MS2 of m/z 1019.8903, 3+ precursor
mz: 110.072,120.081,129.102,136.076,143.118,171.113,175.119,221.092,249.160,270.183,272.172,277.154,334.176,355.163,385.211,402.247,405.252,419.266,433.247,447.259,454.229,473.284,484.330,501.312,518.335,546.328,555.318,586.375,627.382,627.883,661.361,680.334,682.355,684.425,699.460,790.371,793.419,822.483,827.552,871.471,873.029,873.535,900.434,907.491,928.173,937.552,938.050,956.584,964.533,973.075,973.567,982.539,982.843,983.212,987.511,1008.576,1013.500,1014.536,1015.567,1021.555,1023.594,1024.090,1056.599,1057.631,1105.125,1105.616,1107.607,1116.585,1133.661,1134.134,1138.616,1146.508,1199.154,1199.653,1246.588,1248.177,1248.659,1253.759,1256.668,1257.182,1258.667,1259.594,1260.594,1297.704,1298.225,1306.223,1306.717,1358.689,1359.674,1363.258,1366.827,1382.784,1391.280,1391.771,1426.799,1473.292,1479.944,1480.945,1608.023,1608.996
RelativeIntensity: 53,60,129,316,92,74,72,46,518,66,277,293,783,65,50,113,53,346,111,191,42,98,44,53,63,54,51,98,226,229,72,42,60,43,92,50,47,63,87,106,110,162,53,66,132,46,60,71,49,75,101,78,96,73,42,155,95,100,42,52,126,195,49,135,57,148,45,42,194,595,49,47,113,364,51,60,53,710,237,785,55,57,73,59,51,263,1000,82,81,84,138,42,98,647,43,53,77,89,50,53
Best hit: LYGIVDMGYTAEHQLLPVTEKLLAGGLR (confidence 99%)
Chemical formula: C139H225N35O40S | Theoretical neutral mass: 3056.6369 Da | Precursor error: +4.0 ppm | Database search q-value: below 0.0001 | Species: Akkermansia muciniphila | Stretches of unproven order: L1-Y2, M7-G8, H13-Q14, P17-V18, G25-L27
Matched peaks:
  110.072 immonium H
  136.076 immonium Y
  175.119 y(1)
  249.160 a(2)
  270.183 internal GIV
  277.154 b(2)
  334.176 b(3)
  385.211 internal GIVD
  402.247 y(4)
  419.266 a(4)
  433.247 internal YGIV
  447.259 b(4)
  473.284 y(5)
  518.335 a(5)
  546.328 b(5)
  555.318 internal PVTEK
  586.375 y(6)
  627.382 y(12) 2+
  627.883 y(12) 2+ isotope
  661.361 b(6)
  699.460 y(7)
  827.552 y(8)
  873.029 y(16) 2+
  873.535 y(16) 2+ isotope
  937.552 y(17) 2+
  938.050 y(17) 2+ isotope
  956.584 y(9)
  973.075 y(18) 2+
  1023.594 y(19) 2+
  1024.090 y(19) 2+ isotope
  1057.631 y(10)
  1105.125 y(20) 2+
  1199.154 y(22) 2+
  1253.759 y(12)
  1256.668 y(23) 2+
  1297.704 y(24)-NH3 2+
  1306.223 y(24) 2+
  1366.827 y(13)
  1479.944 y(14)
  1480.945 y(14) isotope

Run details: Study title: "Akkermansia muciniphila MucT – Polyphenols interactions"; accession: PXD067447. Sample organism: Akkermansia muciniphila ATCC BAA-835. Sample details: strain: MucT (ATCC BAA-835); material: cells; medium: basal medium; treatment: vehicle control; time: 12 h. Cleavage enzyme: trypsin. Recorded with HCD fragmentation (instrument: Orbitrap Exploris 480).